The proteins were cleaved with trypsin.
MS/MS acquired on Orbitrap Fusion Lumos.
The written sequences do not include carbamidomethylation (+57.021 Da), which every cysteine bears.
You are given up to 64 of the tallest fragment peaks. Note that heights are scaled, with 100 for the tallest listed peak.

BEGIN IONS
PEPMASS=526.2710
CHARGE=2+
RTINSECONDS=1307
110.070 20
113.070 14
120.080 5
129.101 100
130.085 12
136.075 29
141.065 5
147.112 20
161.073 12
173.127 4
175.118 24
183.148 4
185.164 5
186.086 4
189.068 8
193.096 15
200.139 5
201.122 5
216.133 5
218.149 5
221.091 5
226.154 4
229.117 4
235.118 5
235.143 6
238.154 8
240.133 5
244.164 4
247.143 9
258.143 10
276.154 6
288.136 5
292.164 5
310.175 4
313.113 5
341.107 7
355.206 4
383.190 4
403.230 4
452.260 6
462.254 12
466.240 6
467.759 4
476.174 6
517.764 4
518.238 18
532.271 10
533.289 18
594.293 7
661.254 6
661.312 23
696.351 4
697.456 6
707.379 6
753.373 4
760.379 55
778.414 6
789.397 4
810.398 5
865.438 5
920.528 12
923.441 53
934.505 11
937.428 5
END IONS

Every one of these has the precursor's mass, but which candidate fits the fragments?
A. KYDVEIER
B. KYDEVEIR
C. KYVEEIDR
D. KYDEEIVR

KYVEEIDR, choice C.

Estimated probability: 99%
Fragment ions:
Y immonium 136.075
y1 175.118
b2 292.164
y3 403.230
parent-NH3(2+) 517.764
y4 532.271
y5 661.312
y6 760.379
y7 923.441
Another precursor seems to contribute: GSEAIQYQR/2 at m/z 526.26, with y3 466.240, y4 594.293, y5 707.379, y6 778.414